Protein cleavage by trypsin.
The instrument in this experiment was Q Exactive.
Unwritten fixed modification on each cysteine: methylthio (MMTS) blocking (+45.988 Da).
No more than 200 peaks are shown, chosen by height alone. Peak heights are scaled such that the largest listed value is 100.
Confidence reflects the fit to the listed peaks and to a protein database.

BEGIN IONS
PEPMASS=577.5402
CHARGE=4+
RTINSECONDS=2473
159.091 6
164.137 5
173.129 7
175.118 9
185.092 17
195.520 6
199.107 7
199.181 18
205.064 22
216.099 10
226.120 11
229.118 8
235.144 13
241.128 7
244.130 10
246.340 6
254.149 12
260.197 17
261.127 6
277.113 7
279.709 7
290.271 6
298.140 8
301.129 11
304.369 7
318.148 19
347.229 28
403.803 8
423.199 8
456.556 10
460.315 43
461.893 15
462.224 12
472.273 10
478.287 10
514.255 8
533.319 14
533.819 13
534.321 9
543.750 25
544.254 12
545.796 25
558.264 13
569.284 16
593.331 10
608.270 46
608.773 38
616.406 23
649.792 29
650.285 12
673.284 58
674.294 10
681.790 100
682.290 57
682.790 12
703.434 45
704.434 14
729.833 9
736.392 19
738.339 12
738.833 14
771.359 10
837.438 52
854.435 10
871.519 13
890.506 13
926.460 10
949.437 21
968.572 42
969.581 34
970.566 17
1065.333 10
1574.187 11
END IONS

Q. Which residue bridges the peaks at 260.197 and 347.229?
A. The difference is 87.032, which corresponds to serine (S), residue mass 87.032.

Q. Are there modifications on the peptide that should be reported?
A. Yes - oxidation on M11.

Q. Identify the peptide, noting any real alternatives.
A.
* TREGNDLYHEM(+15.99)IESGVISLK 99%

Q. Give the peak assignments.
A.
260.20 → y2
347.23 → y3
460.32 → y4
616.41 → y6
703.43 → y7
558.26 → b5
673.28 → b6
949.44 → b8
543.75 → b9²⁺
608.27 → b10²⁺
681.79 → b11²⁺
738.34 → b12²⁺
241.13 → b2-NH3
729.83 → b12-NH3²⁺
226.12 → internal-SGV-H2O
229.12 → internal-DL
244.13 → internal-SGV
261.13 → internal-M(+15.99)I
301.13 → internal-YH
544.25 → b9²⁺+i
608.77 → b10²⁺+i
682.29 → b11²⁺+i
682.79 → b11²⁺+2i
704.43 → y7+i

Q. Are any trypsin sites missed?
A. Uncut after R2; total 1.

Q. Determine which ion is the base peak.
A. Peak m/z 681.790 -> b11²⁺: the first 11 residues (TREGNDLYHEM), charge 2+.

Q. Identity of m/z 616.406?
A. m/z: 616.406 | Ion: y6 | Description: the last 6 residues (GVISLK), charge 1+

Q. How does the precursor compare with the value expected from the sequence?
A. The computed m/z is 577.5376; the error is therefore +4.5 ppm.